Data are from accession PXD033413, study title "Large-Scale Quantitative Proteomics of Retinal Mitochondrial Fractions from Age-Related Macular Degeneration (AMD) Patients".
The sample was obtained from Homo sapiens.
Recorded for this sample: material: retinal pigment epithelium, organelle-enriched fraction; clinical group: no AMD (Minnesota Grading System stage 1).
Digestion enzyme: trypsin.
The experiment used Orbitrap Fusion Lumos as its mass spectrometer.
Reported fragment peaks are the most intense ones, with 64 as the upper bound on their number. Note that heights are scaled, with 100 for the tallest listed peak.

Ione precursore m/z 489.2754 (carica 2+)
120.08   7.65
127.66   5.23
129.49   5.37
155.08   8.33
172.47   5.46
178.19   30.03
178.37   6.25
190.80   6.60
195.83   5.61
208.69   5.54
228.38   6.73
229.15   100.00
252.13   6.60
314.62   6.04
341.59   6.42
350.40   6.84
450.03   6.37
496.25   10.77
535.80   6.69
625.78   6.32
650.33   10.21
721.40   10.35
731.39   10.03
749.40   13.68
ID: GPPPFPGVPL - very strong, 99%
Mods: none; Formula: C49H72N10O11; Mass error: -2.0 ppm; Bond coverage: 5 of 9; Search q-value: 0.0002; Species: Homo sapiens; Observed mass: 976.536 Da; Cleavage: one end was not made by the enzyme
Peak labels:
120.08 Imm-F
155.08 b2
229.15 y2
252.13 b3
496.25 b5
650.33 b7
721.40 a8
749.40 b8